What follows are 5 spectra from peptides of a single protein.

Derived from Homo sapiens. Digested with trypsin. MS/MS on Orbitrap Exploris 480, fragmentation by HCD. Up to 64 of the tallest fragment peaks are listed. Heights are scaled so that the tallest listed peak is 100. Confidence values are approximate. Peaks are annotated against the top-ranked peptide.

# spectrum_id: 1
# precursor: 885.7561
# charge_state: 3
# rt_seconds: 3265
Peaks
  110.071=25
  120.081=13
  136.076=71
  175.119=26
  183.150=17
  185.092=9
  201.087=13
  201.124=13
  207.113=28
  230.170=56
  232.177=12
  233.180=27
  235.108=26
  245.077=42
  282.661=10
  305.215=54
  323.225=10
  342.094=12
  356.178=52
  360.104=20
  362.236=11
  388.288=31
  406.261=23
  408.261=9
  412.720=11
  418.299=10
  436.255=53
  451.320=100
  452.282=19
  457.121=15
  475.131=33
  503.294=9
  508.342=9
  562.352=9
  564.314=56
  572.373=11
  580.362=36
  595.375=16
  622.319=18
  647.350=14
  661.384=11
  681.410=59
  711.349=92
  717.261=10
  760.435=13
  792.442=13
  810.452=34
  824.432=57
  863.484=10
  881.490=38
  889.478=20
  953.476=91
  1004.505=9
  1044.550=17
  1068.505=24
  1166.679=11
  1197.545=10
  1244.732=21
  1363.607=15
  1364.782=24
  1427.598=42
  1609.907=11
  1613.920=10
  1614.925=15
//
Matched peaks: 451.320 y1 +K[+304.2071] | 580.362 y2 +E | 681.410 y3 +T | 810.452 y4 +E | 881.490 y5 +A | 1044.550 y6 +Y | 436.255 b1 +[+304.2071]-M | 564.314 b2 +Q | 711.349 b3 +M[+15.9949] | 824.432 b4 +L | 953.476 b5 +E | 1068.505 b6 +D | 1197.545 b7 +E | 1427.598 b9 +DD | 562.352 y2-H2O | 792.442 y4-H2O | 863.484 y5-H2O | 647.350 b3-CH4SO | 760.435 b4-CH4SO | 889.478 b5-CH4SO | 1004.505 b6-CH4SO | 1363.607 b9-CH4SO | 408.261 a1 | 201.087 internal AE | 207.113 internal AY-CO | 235.108 internal AY | 245.077 internal ED | 342.094 internal DED-H2O | 360.104 internal DED | 475.131 internal DEDD | 136.076 Y immonium | 305.215 cleaved tag
Candidate: [+304.2071]-MQM[+15.9949]LEDEDDLAYAETEK[+304.2071]
Estimated probability: 99%

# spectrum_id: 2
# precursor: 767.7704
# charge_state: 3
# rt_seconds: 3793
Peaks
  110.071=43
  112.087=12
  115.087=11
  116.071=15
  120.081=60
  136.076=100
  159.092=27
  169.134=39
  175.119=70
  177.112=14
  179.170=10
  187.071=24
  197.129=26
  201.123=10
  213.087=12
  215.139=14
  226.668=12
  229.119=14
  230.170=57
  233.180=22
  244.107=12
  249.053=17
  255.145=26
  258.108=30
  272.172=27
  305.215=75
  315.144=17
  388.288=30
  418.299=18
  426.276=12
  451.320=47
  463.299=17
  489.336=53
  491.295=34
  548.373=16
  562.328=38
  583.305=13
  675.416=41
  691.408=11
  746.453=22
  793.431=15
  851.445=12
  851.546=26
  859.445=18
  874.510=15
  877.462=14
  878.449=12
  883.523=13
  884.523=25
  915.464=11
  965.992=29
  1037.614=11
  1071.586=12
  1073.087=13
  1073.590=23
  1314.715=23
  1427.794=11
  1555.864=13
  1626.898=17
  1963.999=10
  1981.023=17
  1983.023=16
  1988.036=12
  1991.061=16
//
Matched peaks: 175.119 y1 +R | 851.546 y4 +MLK[+304.2071] | 426.276 y4++ | 1037.614 y6 +AD | 1314.715 y8 +NY | 1427.794 y9 +L | 1555.864 y10 +Q | 1626.898 y11 +A | 491.295 b1 +[+304.2071]-W | 562.328 b2 +A | 675.416 b3 +I | 746.453 b4 +A | 874.510 b5 +Q | 463.299 a1 | 112.087 R-NH3 immonium | 136.076 Y immonium | 159.092 W immonium | 305.215 cleaved tag
Candidate: [+304.2071]-WAIAQLNYADMLK[+304.2071]R
Estimated probability: 99%

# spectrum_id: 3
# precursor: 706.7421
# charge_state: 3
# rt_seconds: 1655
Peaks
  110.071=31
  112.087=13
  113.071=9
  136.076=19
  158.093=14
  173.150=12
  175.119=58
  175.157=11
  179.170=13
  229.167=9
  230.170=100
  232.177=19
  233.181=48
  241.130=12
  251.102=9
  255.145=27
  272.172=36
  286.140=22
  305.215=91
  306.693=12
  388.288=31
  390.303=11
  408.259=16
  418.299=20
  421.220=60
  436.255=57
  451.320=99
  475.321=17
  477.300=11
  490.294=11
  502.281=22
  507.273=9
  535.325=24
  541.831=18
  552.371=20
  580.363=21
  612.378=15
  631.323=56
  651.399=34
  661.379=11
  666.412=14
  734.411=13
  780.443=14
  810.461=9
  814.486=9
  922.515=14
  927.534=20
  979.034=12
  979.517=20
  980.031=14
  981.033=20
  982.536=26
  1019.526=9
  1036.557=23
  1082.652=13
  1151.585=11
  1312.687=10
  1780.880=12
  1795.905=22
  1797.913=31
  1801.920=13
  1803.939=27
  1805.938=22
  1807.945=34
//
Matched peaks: 451.320 y1 +K[+304.2071] | 580.363 y2 +E | 651.399 y3 +A | 780.443 y4 +E | 1036.557 y6 +QQ | 1151.585 y7 +D | 436.255 b1 +[+304.2071]-M | 535.325 b2 +V | 1082.652 b4 +K[+304.2071]D | 541.831 b4++ | 734.411 b7++ +QQE | 1019.526 y6-NH3 | 661.379 b6-NH3++ | 408.259 a1 | 305.215 cleaved tag
Candidate: [+304.2071]-MVK[+304.2071]DQQEAEK[+304.2071]
Estimated probability: 99%

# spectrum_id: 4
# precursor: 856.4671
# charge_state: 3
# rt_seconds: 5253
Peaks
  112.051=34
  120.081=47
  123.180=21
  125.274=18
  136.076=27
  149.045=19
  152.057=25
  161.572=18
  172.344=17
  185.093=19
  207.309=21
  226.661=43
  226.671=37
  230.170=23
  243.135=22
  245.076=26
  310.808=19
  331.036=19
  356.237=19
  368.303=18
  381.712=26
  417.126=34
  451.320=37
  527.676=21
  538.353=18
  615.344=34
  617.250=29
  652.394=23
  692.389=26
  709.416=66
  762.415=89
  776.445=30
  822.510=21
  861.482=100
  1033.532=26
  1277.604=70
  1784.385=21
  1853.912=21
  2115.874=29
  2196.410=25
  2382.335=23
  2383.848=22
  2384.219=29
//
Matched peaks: 451.320 y1 +K[+304.2071] | 538.353 y2 +S | 652.394 y3 +N | 709.416 y4 +G | 615.344 b2 +[+304.2071]-FY | 762.415 b3 +F | 861.482 b4 +V | 1033.532 b6 +GD | 1277.604 b8 +ED | 692.389 y4-NH3 | 243.135 internal LE | 245.076 internal DE | 417.126 internal GDED | 120.081 F immonium | 136.076 Y immonium
Candidate: [+304.2071]-FYFVGDEDLLEIIGNSK[+304.2071]
Estimated probability: 99%

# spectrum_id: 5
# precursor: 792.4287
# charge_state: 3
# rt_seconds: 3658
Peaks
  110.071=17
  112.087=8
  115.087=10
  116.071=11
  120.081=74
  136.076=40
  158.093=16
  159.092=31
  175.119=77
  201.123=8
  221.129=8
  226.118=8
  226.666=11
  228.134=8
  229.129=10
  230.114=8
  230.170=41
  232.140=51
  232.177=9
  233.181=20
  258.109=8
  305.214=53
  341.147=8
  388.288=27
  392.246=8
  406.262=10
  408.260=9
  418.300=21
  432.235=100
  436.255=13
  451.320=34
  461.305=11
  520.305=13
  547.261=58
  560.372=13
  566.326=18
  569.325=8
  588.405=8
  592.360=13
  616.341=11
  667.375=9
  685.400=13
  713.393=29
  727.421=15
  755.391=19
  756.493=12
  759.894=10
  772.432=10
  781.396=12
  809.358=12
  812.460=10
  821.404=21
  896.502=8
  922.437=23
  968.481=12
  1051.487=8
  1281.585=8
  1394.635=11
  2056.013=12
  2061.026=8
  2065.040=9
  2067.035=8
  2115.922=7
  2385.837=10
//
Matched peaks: 175.119 y1 +R | 432.235 y3 +WA | 547.261 y4 +D | 809.358 y6 +FD | 922.437 y7 +I | 1051.487 y8 +E | 1394.635 y11 +NTQ | 436.255 b1 +[+304.2071]-M | 727.421 b7++ | 158.093 y1-NH3 | 229.129 y2-NH3 | 408.260 a1 | 112.087 R-NH3 immonium | 120.081 F immonium | 159.092 W immonium | 305.214 cleaved tag
Candidate: [+304.2071]-MK[+304.2071]LNTQEIFDDWAR
Estimated probability: 99%

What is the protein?
Cytoplasmic dynein 1 heavy chain 1 (DYNC1H1, Q14204).